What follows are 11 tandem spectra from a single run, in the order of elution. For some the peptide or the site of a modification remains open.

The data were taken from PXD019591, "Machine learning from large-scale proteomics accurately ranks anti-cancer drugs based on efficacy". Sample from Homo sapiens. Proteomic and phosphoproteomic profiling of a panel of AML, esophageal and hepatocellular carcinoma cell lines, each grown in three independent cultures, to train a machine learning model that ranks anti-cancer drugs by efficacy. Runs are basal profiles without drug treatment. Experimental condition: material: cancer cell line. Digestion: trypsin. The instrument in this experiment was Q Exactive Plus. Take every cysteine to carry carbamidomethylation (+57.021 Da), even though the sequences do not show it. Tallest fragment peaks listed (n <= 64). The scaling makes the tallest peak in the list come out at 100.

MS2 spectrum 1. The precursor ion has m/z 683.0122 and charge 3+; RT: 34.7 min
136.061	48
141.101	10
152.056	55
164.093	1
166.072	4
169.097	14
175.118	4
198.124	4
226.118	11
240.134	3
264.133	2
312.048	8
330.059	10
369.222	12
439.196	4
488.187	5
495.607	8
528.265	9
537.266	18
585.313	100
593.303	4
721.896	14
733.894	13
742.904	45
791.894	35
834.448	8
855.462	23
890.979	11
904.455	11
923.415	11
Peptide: APAPQPPSLPDRS[+79.9663]PRPQR
Certainty: 0.50
Next best: APAPQPPS[+79.9663]LPDRSPRPQR [0.10]; another sequence or form [0.40]
Too few site-determining ions to place the modification firmly.
Neutral mass: 2046.015 Da
Ions assigned for the first candidate: a2 (141.10), b2 (169.10), y1 (175.12), b3 (240.13), y13-H3PO4^2+ (742.90), y13^2+ (791.89), y15-H3PO4^2+ (855.46), y16-H3PO4^2+ (890.98), y15^2+ (904.46)

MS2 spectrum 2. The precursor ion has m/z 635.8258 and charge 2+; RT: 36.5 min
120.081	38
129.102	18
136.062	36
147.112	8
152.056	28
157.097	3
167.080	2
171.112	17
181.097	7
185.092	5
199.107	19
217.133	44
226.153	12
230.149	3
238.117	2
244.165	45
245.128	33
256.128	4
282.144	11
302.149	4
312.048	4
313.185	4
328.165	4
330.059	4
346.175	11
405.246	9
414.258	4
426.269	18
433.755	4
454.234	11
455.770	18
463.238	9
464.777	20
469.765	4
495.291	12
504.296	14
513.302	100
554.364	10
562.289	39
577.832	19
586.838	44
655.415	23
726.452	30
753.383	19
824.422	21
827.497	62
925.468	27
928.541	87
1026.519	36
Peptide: FPTTATKIS[+79.9663]PK
Certainty: 0.99
Taxon: Homo sapiens
Neutral mass: 1269.637 Da
Stretches of unproven order: T6-S9
Ions assigned: immonium F (120.08), y1-H2O (129.10), y1 (147.11), internal-PT-CO (171.11), internal-PT-H2O (181.10), internal-PT (199.11), a2 (217.13), y2-H2O (226.15), internal-TK (230.15), y2 (244.17), b2 (245.13), y3-H3PO4 (313.19), b3-H2O (328.17), b3 (346.18), y4-H3PO4 (426.27), y8-H2O^2+ (454.23), y8^2+ (463.24), y9-H3PO4^2+ (464.78), y10-H3PO4^2+ (513.30), y5-H3PO4 (554.36), y10^2+ (562.29), parent-H3PO4^2+ (586.84), y6-H3PO4 (655.42), y7-H3PO4 (726.45), y6 (753.38), y7 (824.42), y8-H3PO4 (827.50), y8 (925.47), y9-H3PO4 (928.54), y9 (1026.52)

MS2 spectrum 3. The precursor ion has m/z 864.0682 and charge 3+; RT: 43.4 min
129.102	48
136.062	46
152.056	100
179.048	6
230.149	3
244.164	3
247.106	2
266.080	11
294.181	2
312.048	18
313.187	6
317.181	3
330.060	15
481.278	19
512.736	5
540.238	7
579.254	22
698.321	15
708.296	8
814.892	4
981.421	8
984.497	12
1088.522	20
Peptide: STKPPSSHSDIEELTDSSLPAS[+79.9663]PK
Certainty: 0.90
Taxon: Homo sapiens
Neutral mass: 2589.183 Da
Stretches of unproven order: S1-K3, P4-D10, I11-E13, L14-T15, D16-L19, P20-S22, P23-K24
Ions assigned: y1-H2O (129.10), y2 (244.16), y3-H3PO4 (313.19), b3 (317.18), y5-H3PO4 (481.28), b10^2+ (512.74), y5 (579.25), b13^2+ (698.32), y9 (981.42), y10-H3PO4 (984.50), y21-H3PO4^2+ (1088.52)

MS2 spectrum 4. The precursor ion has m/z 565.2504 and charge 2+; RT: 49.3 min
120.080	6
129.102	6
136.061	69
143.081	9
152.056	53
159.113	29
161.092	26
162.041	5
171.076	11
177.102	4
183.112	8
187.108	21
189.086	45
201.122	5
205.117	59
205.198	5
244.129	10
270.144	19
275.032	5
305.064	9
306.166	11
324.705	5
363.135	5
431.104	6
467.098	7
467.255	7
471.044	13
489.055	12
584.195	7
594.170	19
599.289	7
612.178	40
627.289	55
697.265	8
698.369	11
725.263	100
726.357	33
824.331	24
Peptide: HS[+79.9663]GSYLVTSV
Certainty: 0.95
Taxon: Homo sapiens
Neutral mass: 1128.486 Da
Stretches of unproven order: H1-S2, G3-Y5, S9-V10
Ions assigned: internal-TS-CO (161.09), internal-TS-H2O (171.08), internal-VT-H2O (183.11), y2-H2O (187.11), internal-TS (189.09), internal-VT (201.12), y2 (205.12), b2 (305.06), y3 (306.17), b6^2+ (363.14), b4-H2O (431.10), b5-H2O (594.17), b5 (612.18), b6-H3PO4 (627.29), a6 (697.27), b6 (725.26), b7-H3PO4 (726.36), b7 (824.33)

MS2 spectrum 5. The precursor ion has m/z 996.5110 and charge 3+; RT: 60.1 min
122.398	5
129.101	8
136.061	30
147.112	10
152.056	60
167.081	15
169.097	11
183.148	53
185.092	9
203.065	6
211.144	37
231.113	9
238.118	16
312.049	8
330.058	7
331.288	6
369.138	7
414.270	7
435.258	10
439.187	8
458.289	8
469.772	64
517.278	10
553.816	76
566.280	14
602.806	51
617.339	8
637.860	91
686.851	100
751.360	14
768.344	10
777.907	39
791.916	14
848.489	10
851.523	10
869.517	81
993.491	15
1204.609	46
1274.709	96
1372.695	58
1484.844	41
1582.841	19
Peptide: DSPSAGGPVGQLEPIPIPAPAS[+79.9663]PGTRPTLK
Certainty: 0.90
Taxon: Homo sapiens
Neutral mass: 2986.511 Da
Stretches of unproven order: D1-S2, P3-V9, G10-I15, P16-I17, P18-A19, P20-S22, P23-R26, P27-L29
Ions assigned: y1-H2O (129.10), y1 (147.11), internal-SP-H2O (167.08), internal-PA (169.10), internal-PI-CO (183.15), internal-SP (185.09), b2 (203.07), internal-PI (211.14), b4-H2O (369.14), y8^2+ (435.26), y4 (458.29), y9-H3PO4^2+ (469.77), y11-H3PO4^2+ (553.82), y11^2+ (602.81), y13-H3PO4^2+ (637.86), y13^2+ (686.85), b9 (768.34), y15^2+ (791.92), y8 (869.52), y11 (1204.61), y13-H3PO4 (1274.71), y13 (1372.70), y15-H3PO4 (1484.84), y15 (1582.84)

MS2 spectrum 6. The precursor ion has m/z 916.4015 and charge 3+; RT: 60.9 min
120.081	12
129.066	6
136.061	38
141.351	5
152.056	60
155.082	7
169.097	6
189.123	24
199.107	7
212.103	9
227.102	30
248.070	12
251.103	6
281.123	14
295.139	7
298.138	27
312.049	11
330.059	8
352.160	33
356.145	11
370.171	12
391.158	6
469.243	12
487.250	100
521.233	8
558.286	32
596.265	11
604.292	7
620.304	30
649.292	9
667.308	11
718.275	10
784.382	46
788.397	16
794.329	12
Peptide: FQSCLSPEEPAPES[+79.9663]PQVPEAPGGSAV
Certainty: 0.40
Next best: FQSCLS[+79.9663]PEEPAPESPQVPEAPGGSAV [0.15]; another sequence or form [0.45]
Too few site-determining ions to place the modification firmly.
Neutral mass: 2746.183 Da
Ions assigned for the first candidate: immonium F (120.08), y2 (189.12), internal-PGG (212.10), internal-EPA (298.14), internal-PEE (356.15), internal-PGGSA (370.17), y6-H2O (469.24), y6 (487.25), y7 (558.29), y9 (784.38)

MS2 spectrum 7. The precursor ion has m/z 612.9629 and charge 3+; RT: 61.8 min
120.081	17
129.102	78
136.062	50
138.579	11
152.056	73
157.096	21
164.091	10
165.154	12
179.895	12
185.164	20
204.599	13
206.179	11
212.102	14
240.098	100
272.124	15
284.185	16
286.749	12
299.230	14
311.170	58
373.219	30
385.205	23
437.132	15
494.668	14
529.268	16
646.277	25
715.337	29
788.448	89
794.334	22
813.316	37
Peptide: GVDLLLEGVQGESS[+79.9663]PTR
Certainty: 0.70
Next best: GVDLLLEGVQGES[+79.9663]SPTR [0.20]
Too few site-determining ions to place the modification firmly.
Taxon: Homo sapiens
Neutral mass: 1835.867 Da
Ions assigned for the first candidate: a2 (129.10), b2 (157.10), b3 (272.12), y3 (373.22), b4 (385.21), y5-H3PO4 (529.27), y7-H3PO4 (715.34), y7 (813.32)

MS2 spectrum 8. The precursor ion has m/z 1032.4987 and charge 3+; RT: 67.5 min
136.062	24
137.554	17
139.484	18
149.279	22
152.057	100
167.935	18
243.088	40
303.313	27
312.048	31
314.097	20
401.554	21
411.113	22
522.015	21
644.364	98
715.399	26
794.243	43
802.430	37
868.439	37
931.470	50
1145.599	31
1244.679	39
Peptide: DSELKT[+79.9663]PPS[+79.9663]VGPPSVTVVTLESAPSALEK
Certainty: 0.15
Next best: DS[+79.9663]ELKT[+79.9663]PPSVGPPSVTVVTLESAPSALEK [0.15]; DSELKT[+79.9663]PPSVGPPS[+79.9663]VTVVTLESAPSALEK [0.10]; another sequence or form [0.60]
Too few site-determining ions to place the modification firmly.
Neutral mass: 3094.474 Da
Ions assigned for the first candidate: b3-H2O (314.10), y6 (644.36), y7 (715.40), y8 (802.43), y9 (931.47), y11 (1145.60), y12 (1244.68)

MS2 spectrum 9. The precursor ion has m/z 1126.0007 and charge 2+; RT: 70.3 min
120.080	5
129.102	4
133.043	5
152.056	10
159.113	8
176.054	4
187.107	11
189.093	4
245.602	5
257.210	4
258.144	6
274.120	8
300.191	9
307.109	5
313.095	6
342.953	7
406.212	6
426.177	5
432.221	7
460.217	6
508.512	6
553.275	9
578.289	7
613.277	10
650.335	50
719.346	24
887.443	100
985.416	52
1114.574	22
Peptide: SVLCST[+79.9663]PTINIPAS[+79.9663]PFMQK
Certainty: 0.70
Next best: SVLCS[+79.9663]TPTINIPAS[+79.9663]PFMQK [0.25]
Too few site-determining ions to place the modification firmly.
Taxon: Homo sapiens
Neutral mass: 2249.987 Da
Ions assigned for the first candidate: immonium F (120.08), y1-H2O (129.10), immonium C(cam) (133.04), a2 (159.11), b2 (187.11), y2-NH3 (258.14), internal-LC (274.12), b3 (300.19), y3 (406.21), b4 (460.22), y4 (553.28), y5 (650.34), y6-H3PO4 (719.35), y8-H3PO4 (887.44), y8 (985.42), y10-H3PO4 (1114.57)

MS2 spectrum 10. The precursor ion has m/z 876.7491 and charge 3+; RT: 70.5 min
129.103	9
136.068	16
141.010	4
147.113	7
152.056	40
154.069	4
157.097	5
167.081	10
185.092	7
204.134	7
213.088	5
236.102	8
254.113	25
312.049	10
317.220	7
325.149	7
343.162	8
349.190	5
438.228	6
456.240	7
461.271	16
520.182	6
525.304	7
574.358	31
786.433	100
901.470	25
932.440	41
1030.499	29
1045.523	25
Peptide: YDLES[+79.9663]ASAILPSSAIEDPDLGSLGK
Certainty: 0.45
Next best: YDLESAS[+79.9663]AILPSSAIEDPDLGSLGK [0.40]; another sequence or form [0.15]
Too few site-determining ions to place the modification firmly.
Taxon: Homo sapiens
Neutral mass: 2627.225 Da
Ions assigned for the first candidate: y1-H2O (129.10), y1 (147.11), internal-PS-CO (157.10), internal-PS-H2O (167.08), internal-PS (185.09), y2 (204.13), internal-DP (213.09), y3 (317.22), internal-PSSA (343.16), y5 (461.27), y6 (574.36), y8 (786.43), y9 (901.47), b9-H3PO4 (932.44), y10 (1030.50), b10-H3PO4 (1045.52)

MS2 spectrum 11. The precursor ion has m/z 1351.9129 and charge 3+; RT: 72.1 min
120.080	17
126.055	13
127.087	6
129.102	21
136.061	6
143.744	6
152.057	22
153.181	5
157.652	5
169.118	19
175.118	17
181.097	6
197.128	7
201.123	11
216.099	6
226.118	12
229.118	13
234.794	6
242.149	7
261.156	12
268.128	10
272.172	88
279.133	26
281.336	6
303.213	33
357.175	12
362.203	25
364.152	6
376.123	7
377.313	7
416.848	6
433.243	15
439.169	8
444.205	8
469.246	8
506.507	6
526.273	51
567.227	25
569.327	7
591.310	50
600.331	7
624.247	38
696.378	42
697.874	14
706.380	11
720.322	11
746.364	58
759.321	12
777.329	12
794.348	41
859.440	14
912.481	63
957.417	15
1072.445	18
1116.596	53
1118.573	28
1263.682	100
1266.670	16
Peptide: DLQSEFGITGDPQPSSFSPSSWCQGASQDYGLGGAS[+79.9663]PR
Certainty: 0.90
Taxon: Homo sapiens
Neutral mass: 4052.717 Da
Stretches of unproven order: D1-L2, E5-F6, I8-Q28, G31-L32, G34-A35
Ions assigned: immonium F (120.08), y1 (175.12), a2 (201.12), internal-GAS (216.10), b2 (229.12), y2 (272.17), b3 (357.18), y3 (439.17), b4 (444.21), y5-H3PO4 (469.25), y6-H3PO4 (526.27), y5 (567.23), y6 (624.25), y8-H3PO4 (696.38), b6 (720.32), b7-H2O (759.32), b7 (777.33), y8 (794.35), y9-H3PO4 (859.44), y9 (957.42), y10 (1072.45)